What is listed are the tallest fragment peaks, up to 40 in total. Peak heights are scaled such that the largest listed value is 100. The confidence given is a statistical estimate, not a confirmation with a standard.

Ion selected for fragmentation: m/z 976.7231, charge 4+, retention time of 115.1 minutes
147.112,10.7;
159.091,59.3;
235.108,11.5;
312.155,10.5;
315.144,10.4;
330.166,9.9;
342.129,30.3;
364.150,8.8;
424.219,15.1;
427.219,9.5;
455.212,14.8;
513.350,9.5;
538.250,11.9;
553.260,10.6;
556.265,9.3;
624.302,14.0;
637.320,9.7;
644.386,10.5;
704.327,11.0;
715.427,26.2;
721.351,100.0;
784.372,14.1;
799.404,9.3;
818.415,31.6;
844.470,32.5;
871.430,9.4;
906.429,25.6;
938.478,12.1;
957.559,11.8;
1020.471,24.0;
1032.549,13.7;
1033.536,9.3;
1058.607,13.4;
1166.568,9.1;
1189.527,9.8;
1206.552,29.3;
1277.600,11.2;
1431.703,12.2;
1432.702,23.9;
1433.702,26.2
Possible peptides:
- N[Deamidated]GICEVLYAAAWICGEFSEHLQGPQQTLEAMLRPK (likely, 65%)
- NGICEVLYAAAWICGEFSEHLQGPQQ[Deamidated]TLEAMLRPK (unlikely, 5%)
- NGICEVLYAAAWICGEFSEHLQ[Deamidated]GPQQTLEAMLRPK (unlikely, 5%)
- anything else (unlikely, 25%)
The doubt is over which residue is modified.
Observed mass: 3902.863 Da
Identified fragments, assuming the first:
147.112,10.7 <y1>;
159.091,59.3 <Imm-W>;
235.108,11.5 <?>;
312.155,10.5 <?>;
315.144,10.4 <?>;
330.166,9.9 <?>;
342.129,30.3 <?>;
364.150,8.8 <internal EFS>;
424.219,15.1 <?>;
427.219,9.5 <?>;
455.212,14.8 <?>;
513.350,9.5 <y4>;
538.250,11.9 <?>;
553.260,10.6 <?>;
556.265,9.3 <?>;
624.302,14.0 <?>;
637.320,9.7 <?>;
644.386,10.5 <y5>;
704.327,11.0 <?>;
715.427,26.2 <y6>;
721.351,100.0 <?>;
784.372,14.1 <?>;
799.404,9.3 <y21+++>;
818.415,31.6 <?>;
844.470,32.5 <y7>;
871.430,9.4 <y23+++>;
906.429,25.6 <?>;
938.478,12.1 <?>;
957.559,11.8 <y8>;
1020.471,24.0 <?>;
1032.549,13.7 <?>;
1033.536,9.3 <?>;
1058.607,13.4 <y9>;
1166.568,9.1 <?>;
1189.527,9.8 <?>;
1206.552,29.3 <?>;
1277.600,11.2 <?>;
1431.703,12.2 <?>;
1432.702,23.9 <?>;
1433.702,26.2 <?>

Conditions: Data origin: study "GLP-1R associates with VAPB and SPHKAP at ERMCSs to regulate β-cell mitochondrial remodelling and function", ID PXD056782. The origin of the sample is Rattus norvegicus. Proteolytic enzyme: trypsin. Note that the data were acquired on Q Exactive with HCD fragmentation.